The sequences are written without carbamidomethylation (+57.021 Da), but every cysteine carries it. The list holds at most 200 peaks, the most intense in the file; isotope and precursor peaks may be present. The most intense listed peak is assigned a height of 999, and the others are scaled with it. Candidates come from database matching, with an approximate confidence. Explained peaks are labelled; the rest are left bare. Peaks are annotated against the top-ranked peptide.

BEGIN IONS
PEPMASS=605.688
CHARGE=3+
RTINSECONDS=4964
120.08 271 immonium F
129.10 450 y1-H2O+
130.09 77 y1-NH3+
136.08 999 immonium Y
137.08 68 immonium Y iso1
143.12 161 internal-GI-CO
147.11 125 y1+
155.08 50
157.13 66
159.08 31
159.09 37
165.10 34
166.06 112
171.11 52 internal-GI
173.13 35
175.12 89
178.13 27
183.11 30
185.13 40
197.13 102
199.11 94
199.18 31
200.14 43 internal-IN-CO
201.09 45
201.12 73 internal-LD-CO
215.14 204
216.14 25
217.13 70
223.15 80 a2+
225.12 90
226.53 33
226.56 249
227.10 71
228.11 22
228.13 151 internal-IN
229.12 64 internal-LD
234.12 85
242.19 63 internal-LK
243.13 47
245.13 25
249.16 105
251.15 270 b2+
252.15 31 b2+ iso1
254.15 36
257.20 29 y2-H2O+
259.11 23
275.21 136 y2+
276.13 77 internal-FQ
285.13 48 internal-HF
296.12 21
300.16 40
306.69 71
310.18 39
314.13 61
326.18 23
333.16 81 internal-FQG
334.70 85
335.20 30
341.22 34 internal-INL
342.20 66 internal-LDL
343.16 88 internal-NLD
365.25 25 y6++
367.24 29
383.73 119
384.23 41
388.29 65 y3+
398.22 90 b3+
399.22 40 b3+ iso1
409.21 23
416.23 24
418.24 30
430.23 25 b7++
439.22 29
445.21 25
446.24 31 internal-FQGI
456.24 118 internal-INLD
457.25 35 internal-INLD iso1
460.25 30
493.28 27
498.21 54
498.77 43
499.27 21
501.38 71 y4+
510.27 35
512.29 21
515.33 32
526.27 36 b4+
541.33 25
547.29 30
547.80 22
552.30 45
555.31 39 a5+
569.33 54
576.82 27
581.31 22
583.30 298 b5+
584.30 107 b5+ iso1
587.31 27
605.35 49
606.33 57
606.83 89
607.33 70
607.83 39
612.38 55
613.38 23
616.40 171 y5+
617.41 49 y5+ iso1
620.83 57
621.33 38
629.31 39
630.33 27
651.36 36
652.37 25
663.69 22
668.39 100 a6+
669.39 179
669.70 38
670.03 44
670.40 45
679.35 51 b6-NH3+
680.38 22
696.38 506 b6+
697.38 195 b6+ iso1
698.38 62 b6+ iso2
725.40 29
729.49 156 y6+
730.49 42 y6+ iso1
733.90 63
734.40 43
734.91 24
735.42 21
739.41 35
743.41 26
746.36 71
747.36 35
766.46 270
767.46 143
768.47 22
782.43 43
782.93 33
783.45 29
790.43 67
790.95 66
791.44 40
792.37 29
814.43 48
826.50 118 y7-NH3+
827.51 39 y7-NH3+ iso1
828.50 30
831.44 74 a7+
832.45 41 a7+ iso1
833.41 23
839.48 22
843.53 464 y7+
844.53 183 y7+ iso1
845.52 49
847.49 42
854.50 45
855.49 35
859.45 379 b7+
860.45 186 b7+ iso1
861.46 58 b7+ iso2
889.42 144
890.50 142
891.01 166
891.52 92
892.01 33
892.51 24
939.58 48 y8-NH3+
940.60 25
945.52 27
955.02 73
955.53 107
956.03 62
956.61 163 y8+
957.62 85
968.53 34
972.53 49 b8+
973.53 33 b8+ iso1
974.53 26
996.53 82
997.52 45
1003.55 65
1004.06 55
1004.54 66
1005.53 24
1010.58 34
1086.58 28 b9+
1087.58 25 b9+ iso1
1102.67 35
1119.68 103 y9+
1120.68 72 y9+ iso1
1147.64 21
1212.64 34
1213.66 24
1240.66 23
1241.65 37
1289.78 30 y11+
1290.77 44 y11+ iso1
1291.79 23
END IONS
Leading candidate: LHFQGIYINLDLLKK
Assignment confidence: secure, 99%
Modifications: none
Formula: C87H139N21O21
Theoretical neutral mass: 1814.0454 Da
Explained intensity: 53%
Source protein: ABC-type sugar transport system, periplasmic component (Ferpe_0452, H9UAP9)
Location: 132-146

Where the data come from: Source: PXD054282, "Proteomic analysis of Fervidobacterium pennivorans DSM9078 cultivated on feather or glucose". Origin (species): Fervidobacterium pennivorans DSM 9078. Conditions of this sample: strain: DSM 9078; genome: CP003260. Digest: trypsin. Tandem mass spectra were obtained on Orbitrap Exploris 480.